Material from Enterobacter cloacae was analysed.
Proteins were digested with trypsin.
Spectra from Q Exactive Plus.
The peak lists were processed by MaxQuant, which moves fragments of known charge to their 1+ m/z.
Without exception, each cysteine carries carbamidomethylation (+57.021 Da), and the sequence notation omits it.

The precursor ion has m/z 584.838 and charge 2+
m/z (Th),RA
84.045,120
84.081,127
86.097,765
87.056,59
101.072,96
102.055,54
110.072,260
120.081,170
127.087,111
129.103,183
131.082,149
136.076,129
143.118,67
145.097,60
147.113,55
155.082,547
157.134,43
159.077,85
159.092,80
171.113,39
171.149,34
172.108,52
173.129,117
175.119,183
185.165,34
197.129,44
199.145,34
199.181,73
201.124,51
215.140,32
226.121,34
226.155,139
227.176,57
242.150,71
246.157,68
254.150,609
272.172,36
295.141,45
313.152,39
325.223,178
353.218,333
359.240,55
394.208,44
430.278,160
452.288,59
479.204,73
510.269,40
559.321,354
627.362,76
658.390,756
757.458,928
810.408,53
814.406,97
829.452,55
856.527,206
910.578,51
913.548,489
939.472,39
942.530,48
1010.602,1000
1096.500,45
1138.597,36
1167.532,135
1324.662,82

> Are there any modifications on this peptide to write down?
No modifications to list.

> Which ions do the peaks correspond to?
| m/z | ion |
|---|---|
| 84.045 | immonium E-H2O |
| 86.097 | immonium L/I |
| 102.055 | immonium E |
| 127.087 | internal PG-CO |
| 131.082 | a2 |
| 155.082 | internal PG |
| 159.077 | b2 |
| 171.149 | internal VV-CO |
| 175.119 | y1 |
| 199.145 | internal VV |
| 226.121 | internal APG |
| 246.157 | y2 |
| 254.150 | internal PGV |
| 295.141 | b4-H2O |
| 313.152 | b4 |
| 353.218 | internal PGVV |
| 359.240 | y3 |
| 394.208 | b5-H2O |
| 430.278 | y4 |
| 452.288 | internal PGVVV |
| 559.321 | y5 |
| 658.390 | y6 |
| 757.458 | y7 |
| 856.527 | y8 |
| 913.548 | y9 |
| 1010.602 | y10 |

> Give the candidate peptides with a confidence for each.
* SAPGVVVEALAR (0.99)

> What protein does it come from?
Fructuronate reductase (TUM16652_32230, A0ABD0BWN2), residues 157 to 168 (not unique: other genes encoding it, 11).

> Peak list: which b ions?
b2 and b4.

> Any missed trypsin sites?
Zero.

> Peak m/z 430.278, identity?
m/z 430.278, ion y4, the last 4 residues (ALAR), charge 1+.